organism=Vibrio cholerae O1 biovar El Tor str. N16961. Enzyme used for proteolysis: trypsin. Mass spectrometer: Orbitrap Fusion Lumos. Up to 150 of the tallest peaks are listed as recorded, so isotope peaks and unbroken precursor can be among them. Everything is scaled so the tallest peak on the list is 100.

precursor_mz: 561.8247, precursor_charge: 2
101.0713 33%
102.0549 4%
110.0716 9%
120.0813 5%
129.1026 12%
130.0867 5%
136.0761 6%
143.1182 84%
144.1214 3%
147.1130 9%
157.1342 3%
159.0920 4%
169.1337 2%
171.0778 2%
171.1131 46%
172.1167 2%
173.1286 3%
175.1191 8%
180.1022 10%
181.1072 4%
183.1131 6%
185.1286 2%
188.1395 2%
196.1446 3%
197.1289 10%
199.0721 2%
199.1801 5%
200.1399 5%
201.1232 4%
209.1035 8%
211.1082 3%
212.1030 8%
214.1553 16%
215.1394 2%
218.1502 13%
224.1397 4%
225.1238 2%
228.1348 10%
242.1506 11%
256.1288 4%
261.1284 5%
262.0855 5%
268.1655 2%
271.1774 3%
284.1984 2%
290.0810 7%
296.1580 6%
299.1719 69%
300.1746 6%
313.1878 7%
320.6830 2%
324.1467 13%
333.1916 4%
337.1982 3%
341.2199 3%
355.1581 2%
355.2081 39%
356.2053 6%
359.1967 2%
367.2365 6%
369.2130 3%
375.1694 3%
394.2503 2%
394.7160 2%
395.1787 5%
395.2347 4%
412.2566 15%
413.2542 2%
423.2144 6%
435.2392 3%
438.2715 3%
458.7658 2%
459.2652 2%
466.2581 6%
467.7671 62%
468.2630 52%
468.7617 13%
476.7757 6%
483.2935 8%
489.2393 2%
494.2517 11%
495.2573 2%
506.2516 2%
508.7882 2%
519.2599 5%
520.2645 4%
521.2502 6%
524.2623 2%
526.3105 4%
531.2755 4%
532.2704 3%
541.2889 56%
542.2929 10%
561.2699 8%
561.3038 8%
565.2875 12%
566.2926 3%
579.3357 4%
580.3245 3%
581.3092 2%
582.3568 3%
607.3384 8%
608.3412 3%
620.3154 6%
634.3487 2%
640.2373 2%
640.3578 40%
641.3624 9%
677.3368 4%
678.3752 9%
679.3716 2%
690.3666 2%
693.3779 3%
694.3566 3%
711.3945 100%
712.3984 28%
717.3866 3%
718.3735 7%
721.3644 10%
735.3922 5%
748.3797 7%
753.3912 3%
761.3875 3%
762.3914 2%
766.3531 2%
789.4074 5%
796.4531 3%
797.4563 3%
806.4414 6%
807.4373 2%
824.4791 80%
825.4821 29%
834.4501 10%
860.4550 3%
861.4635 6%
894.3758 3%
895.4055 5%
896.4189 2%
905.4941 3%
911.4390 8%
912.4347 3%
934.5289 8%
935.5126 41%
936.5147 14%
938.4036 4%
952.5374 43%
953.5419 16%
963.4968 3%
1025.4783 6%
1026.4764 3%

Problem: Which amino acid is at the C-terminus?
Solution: Lysine, K.

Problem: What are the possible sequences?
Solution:
#1 AVQLAVWHAK - very high, 99%

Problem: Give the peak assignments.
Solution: y6 711.3945, a2 143.1182, y7 824.4791, b3 299.1719, y4 541.2889, y8-NH3++ 468.2630, b2 171.1131, y8 952.5374, y8-NH3 935.5126, y5 640.3578, y3 355.2081, imm. Q 101.0713, y7 iso1 825.4821, y6 iso1 712.3984, y8 iso1 953.5419, int(QL-CO) 214.1553, b4 412.2566, y8-NH3 iso1 936.5147, y2 218.1502, int(WH) 324.1467, y8-NH3++ iso1 468.7617, y1-H2O 129.1026, int(QL) 242.1506, int(AVWH) 494.2517, int(VQ) 228.1348, y4 iso1 542.2929, y1 147.1130, imm. H 110.0716, y5 iso1 641.3624, int(HA) 209.1035, b5 483.2935, int(QLA) 313.1878, y8++ 476.7757, int(VWH) 423.2144, b3 iso1 300.1746, y6++ 356.2053, y1-NH3 130.0867, y2-H2O 200.1399, y9++ 526.3105, y2-NH3 201.1232, imm. W 159.0920, int(HA-CO) 181.1072, a2 iso1 144.1214, int(VQL) 341.2199, y3-H2O 337.1982, int(LA-CO) 157.1342, b8 905.4941, b6 582.3568, a3 271.1774, y5++ 320.6830, y4-NH3 524.2623, int(LA) 185.1286, b2 iso1 172.1167, int(LAV) 284.1984, int(AVWH) iso1 495.2573
Probable second peptide in the scan: LM(ox)VELPQM(ox)K/2 at m/z 560.79, with b2 261.1284, b4 489.2393, y4 519.2599, y6 761.3875, y7 860.4550